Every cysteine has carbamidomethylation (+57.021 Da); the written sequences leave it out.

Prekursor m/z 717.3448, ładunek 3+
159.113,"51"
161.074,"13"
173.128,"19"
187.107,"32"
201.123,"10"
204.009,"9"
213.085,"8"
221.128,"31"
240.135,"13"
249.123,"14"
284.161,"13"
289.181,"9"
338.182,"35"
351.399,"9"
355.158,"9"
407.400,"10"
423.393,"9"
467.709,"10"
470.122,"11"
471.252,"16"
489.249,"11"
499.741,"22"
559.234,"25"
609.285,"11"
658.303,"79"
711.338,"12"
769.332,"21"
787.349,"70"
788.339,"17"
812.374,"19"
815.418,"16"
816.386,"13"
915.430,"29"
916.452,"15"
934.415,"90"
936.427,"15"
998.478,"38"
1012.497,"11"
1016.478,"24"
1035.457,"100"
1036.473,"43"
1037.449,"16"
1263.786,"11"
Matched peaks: {"159.113": "a2", "173.128": "int. VT-CO", "187.107": "b2", "201.123": "int. VT", "221.128": "int. TF-CO", "249.123": "int. TF", "467.709": "y8++", "499.741": "b10-H2O++", "559.234": "y5", "609.285": "y11-H2O++", "658.303": "y6", "711.338": "precursor-H2O+++", "769.332": "y7-H2O", "787.349": "y7", "915.430": "b9", "934.415": "y8", "998.478": "b10-H2O", "1016.478": "b10", "1035.457": "y9"}
Candidate sequences:
1) SVEEKADGVTVTFEVN(-17.03)GEEK, 35%

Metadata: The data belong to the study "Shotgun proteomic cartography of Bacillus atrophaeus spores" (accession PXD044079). The sample was prepared from Bacillus atrophaeus ATCC 9372. The sample: strain: ATCC 9372; material: spores; extract: SDS-PAGE single band, trypsin digest. The digest was prepared with trypsin. MS/MS acquired on Q Exactive HF.